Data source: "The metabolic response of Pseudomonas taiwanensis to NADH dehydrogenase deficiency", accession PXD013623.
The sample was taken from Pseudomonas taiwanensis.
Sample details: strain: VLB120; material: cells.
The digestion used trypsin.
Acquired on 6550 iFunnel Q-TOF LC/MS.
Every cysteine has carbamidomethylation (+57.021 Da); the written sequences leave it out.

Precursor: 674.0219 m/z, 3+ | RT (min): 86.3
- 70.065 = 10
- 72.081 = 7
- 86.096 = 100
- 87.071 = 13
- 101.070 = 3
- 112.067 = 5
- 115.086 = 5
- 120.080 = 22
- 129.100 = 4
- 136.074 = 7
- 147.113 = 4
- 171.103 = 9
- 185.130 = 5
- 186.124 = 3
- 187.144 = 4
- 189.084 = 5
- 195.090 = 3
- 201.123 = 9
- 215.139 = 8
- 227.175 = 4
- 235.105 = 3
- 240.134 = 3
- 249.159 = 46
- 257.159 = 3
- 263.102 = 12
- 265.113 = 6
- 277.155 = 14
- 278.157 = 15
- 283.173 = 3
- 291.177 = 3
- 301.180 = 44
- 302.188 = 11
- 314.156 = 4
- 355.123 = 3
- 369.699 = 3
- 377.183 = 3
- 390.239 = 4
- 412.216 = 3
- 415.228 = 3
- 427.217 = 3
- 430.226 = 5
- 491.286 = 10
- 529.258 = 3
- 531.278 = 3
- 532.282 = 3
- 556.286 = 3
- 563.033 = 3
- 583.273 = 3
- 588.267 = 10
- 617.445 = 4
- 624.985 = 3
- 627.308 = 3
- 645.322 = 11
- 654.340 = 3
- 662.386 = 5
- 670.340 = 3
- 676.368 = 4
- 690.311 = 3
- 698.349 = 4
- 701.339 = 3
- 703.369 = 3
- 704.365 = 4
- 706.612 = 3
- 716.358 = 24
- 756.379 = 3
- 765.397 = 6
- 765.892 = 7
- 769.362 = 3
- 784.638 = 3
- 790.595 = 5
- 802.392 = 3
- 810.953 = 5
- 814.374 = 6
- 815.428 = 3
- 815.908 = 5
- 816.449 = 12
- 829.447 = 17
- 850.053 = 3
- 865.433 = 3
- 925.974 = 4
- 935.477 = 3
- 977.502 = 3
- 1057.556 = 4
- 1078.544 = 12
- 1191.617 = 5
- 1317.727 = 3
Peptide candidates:
  YILTPDIFDIIANTEPGK (0.99)
Mods: none
Theoretical neutral mass: 2019.0565 Da
Precursor error: -6.2 ppm
Explained intensity: 61%
Cleavages seen: 13 of 17
Species: Pseudomonas taiwanensis
Observed mass: 2019.044 Da
Residues whose order the peaks leave open: Y1-I2, P5-D6, E15-G17
Fragment annotation: [(147.113, "y1"), (430.226, "y4"), (531.278, "y5"), (645.322, "y6"), (716.358, "y7"), (829.447, "y8"), (415.228, "y8^2"), (1057.556, "y10"), (765.397, "y14^2"), (815.908, "y15^2"), (277.155, "b2"), (390.239, "b3"), (491.286, "b4"), (703.369, "b6"), (816.449, "b7"), (1078.544, "b9"), (1191.617, "b10"), (186.124, "y2-18"), (412.216, "y4-18"), (627.308, "y6-18"), (314.156, "y6-18^2"), (698.349, "y7-18"), (249.159, "a2"), (185.130, "int(IA)"), (187.144, "int(LT-28)"), (215.139, "int(LT)"), (227.175, "int(IL)"), (263.102, "int(FD)"), (427.217, "int(LTPD)"), (588.267, "int(PDIFD)"), (70.065, "P immonium"), (86.096, "L/I immonium"), (120.080, "F immonium"), (136.074, "Y immonium"), (765.892, "y14^2 M+1")]